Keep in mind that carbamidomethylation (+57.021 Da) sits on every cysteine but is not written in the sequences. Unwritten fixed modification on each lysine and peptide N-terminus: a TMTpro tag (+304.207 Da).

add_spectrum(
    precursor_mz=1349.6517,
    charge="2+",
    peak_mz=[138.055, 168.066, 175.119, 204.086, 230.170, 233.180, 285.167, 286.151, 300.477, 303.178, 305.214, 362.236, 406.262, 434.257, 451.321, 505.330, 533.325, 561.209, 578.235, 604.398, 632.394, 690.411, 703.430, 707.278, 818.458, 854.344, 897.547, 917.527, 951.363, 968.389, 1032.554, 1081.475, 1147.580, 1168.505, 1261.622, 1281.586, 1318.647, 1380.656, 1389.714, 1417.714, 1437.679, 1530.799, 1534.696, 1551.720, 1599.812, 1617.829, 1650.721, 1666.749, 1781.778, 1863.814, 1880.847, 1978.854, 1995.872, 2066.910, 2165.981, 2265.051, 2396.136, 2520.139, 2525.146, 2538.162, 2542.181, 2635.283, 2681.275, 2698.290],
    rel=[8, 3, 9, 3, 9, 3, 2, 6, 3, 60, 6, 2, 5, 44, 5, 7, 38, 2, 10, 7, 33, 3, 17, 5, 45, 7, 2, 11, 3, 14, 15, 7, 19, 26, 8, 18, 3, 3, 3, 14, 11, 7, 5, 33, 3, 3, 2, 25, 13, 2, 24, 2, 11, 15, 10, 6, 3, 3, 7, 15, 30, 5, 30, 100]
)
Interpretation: EVVADVDDNGVISLNFECDQR (confidence 99%)
Modifications: only the fixed ones; Molecular formula: C107[13C]7H181N29[15N]2O42S; Error: +0.4 ppm; Share of listed intensity explained: 84%; Source protein: Myomesin-1-like (LOC103061972, A0A9F2QWU4); Position in protein: 1139-1159; Species: Python bivittatus
Annotation: 175.119 = y1 | 303.178 = y2 | 578.235 = y4 | 707.278 = y5 | 854.344 = y6 | 968.389 = y7 | 1081.475 = y8 | 1168.505 = y9 | 1281.586 = y10 | 1380.656 = y11 | 1437.679 = y12 | 1551.720 = y13 | 1666.749 = y14 | 1781.778 = y15 | 1880.847 = y16 | 1995.872 = y17 | 2066.910 = y18 | 2165.981 = y19 | 2265.051 = y20 | 434.257 = b1 | 533.325 = b2 | 632.394 = b3 | 703.430 = b4 | 818.458 = b5 | 917.527 = b6 | 1032.554 = b7 | 1147.580 = b8 | 1261.622 = b9 | 1318.647 = b10 | 1417.714 = b11 | 1530.799 = b12 | 1617.829 = b13 | 2396.136 = b19 | 285.167 = y2-H2O | 286.151 = y2-NH3 | 561.209 = y4-NH3 | 951.363 = y7-NH3 | 1534.696 = y13-NH3 | 1863.814 = y16-NH3 | 1978.854 = y17-NH3 | 1599.812 = b13-H2O | 406.262 = a1 | 505.330 = a2 | 604.398 = a3 | 1389.714 = a11 | 2698.290 = precursor | 305.214 = tag ion

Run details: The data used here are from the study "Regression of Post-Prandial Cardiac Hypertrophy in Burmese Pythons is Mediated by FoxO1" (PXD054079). In terms of species, the sample is from Python bivittatus. Sample conditions: material: heart ventricle tissue; mixed: pooled feeding timepoints (TMT multiplex). The protease here was trypsin. The data come from Q Exactive HF-X. Fragment m/z values are singly charged equivalents where a charge could be assigned, and as recorded otherwise.